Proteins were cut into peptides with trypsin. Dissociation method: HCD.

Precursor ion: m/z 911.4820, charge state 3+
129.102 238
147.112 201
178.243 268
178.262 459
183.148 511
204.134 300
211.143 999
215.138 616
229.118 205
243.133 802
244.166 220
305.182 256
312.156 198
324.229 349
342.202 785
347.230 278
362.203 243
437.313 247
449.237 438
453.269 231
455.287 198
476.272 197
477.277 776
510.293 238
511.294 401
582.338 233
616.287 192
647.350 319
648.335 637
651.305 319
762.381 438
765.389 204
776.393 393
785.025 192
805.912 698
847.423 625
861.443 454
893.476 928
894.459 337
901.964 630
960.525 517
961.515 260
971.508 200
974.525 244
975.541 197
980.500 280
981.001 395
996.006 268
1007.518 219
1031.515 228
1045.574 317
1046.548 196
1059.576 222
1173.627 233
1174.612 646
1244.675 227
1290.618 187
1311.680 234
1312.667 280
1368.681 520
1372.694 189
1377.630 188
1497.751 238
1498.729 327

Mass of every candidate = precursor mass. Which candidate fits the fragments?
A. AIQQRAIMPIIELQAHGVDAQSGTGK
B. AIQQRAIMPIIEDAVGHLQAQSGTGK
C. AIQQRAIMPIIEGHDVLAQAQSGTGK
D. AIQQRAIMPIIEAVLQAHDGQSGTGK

Best fit: C

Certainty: fairly high, 90%
Peaks accounted for: 129.102 -> y(1)-H2O; 147.112 -> y(1); 204.134 -> y(2); 305.182 -> y(3); 324.229 -> int PII; 362.203 -> y(4); 449.237 -> y(5); 453.269 -> int PIIE; 510.293 -> int PIIEG; 647.350 -> int PIIEGH; 648.335 -> y(7); 776.393 -> y(8); 805.912 -> y(16) 2+; 847.423 -> y(9); 901.964 -> y(18)-H2O 2+; 960.525 -> y(10); 1059.576 -> y(11); 1174.612 -> y(12); 1311.680 -> y(13); 1368.681 -> y(14); 1497.751 -> y(15)